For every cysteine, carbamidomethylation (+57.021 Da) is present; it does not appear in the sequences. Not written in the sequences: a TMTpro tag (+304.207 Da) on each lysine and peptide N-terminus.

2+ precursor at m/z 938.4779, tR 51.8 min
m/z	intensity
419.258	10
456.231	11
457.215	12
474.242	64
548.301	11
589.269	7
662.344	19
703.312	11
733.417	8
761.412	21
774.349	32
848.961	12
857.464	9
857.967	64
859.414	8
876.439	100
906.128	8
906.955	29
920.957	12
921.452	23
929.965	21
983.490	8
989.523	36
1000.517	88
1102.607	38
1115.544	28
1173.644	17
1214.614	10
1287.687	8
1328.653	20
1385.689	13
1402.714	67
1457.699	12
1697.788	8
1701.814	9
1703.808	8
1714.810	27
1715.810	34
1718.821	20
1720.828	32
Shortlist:
1. NENVDIIANDQGNR - almost certain, 99%
Modifications: only the fixed ones; Formula: C70[13C]7H127N23[15N]2O29; Precursor error: +0.3 ppm; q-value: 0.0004; From protein: Heat shock 70 kDa protein (P11144); Position in protein: 34-47; Organism: Plasmodium falciparum; Observed mass: 1874.941 Da
Annotated peaks: 474.242 (y4); 589.269 (y5); 703.312 (y6); 774.349 (y7); 1000.517 (y9); 1115.544 (y10); 1214.614 (y11); 1328.653 (y12); 1457.699 (y13); 419.258 (b1); 548.301 (b2); 662.344 (b3); 761.412 (b4); 876.439 (b5); 989.523 (b6); 1102.607 (b7); 1173.644 (b8); 1287.687 (b9); 1402.714 (b10); 456.231 (y4-H2O); 457.215 (y4-NH3); 983.490 (y9-NH3); 859.414 (b5-NH3); 1385.689 (b10-NH3); 733.417 (a4); 929.965 (parent-NH3(2+))

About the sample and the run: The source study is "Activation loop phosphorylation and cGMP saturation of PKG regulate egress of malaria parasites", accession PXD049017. The sample comes from Plasmodium falciparum 3D7. Sample details: strain: 3D7; material: schizonts; treatment: compound 2 for 2 h then washout for 15 min; extract: phosphopeptides (SMOAC TiO2 and Fe-NTA), high pH reversed-phase fraction; tmt mix: PKG-GFP control, pkg T695A and pkg T695E lines (rapamycin treated), 3 biological x 2 technical replicates; fraction: 4. Enzyme used for proteolysis: trypsin. Peptides were fragmented with CID and the spectra were recorded on Orbitrap Eclipse.